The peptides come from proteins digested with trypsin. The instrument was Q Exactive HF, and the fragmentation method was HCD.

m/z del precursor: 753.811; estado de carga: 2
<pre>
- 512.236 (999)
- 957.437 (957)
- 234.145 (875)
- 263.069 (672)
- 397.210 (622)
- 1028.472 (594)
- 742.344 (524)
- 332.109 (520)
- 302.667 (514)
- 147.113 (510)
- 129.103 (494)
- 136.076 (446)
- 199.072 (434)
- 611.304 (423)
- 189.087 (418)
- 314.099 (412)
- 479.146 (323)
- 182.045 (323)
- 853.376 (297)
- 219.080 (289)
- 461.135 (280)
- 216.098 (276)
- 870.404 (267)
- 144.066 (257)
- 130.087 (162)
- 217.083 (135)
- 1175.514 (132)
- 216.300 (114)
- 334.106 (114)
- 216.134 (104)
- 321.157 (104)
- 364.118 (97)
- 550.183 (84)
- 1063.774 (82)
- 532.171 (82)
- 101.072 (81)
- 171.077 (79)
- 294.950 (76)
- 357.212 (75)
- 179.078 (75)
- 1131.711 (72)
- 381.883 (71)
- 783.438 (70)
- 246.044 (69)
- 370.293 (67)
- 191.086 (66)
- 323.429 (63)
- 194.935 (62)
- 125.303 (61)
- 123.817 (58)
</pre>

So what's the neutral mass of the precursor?
Using (m/z − 1.00728) × 2, the mass is 1505.607 Da.

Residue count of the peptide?
It has 13 residues.

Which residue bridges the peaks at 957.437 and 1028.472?
Here the gap is 71.035, a match for alanine (A) with its residue mass of 71.037.

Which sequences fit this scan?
{"DTDM[Oxidation]ASEMVNYSK": "99%"}

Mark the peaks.
y8 (957.437), y2 (234.145), int. DM[Oxidation] (263.069), y3 (397.210), y9 (1028.472), b3 (332.109), y1 (147.113), y1-H2O (129.103), imm Y (136.076), b2-H2O (199.072), a2 (189.087), b3-H2O (314.099), b4 (479.146), y7-NH3 (853.376), int. M[Oxidation]A (219.080), b4-H2O (461.135), y7 (870.404), y1-NH3 (130.087), b2 (217.083), y10 (1175.514), int. DM[Oxidation]A (334.106), y2-H2O (216.134), int. TDM[Oxidation] (364.118), b5 (550.183), b5-H2O (532.171), int. M[Oxidation]A-CO (191.086)

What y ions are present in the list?
y1, y2, y3, y7, y8, y9 and y10.

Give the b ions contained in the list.
b2, b3, b4 and b5.